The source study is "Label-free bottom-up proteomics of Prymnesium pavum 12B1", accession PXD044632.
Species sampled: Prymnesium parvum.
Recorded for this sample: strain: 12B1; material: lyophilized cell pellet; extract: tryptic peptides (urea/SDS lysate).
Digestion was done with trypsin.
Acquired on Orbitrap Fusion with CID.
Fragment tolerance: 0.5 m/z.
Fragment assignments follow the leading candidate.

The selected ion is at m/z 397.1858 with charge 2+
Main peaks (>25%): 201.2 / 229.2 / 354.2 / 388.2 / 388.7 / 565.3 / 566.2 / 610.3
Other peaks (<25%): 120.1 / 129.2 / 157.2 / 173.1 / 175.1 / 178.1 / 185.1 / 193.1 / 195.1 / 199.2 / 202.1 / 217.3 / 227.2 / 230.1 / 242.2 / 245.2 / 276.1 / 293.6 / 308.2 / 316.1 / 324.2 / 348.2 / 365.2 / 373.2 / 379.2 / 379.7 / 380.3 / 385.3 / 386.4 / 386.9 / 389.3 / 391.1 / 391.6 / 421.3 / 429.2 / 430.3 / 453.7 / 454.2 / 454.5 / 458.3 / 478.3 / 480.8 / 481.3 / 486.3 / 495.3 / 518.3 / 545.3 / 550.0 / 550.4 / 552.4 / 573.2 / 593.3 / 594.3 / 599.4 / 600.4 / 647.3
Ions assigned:
- y1, 175.1
- y2, 276.1
- y3, 391.1
- y4, 478.3
- y5, 565.3
- b2, 229.2
- b3, 316.1
- b5, 518.3
- y1-H2O, 157.2
- y3-H2O, 373.2
- a2, 201.2
- prec-H2O^2+, 388.2
- y5 13C, 566.2
Best hit: DLSSDTR
Confidence in the match: 0.98
Other candidates: none found
Monoisotopic mass: 792.3614 Da
Error: -5.4 ppm
Explained intensity: 45%
Bonds covered: 5 of 6
Source protein: Nitrate reductase (AB1Y20_022761, A0AB34JHZ0)
Position in protein: 604-610
Measured neutral mass: 792.357 Da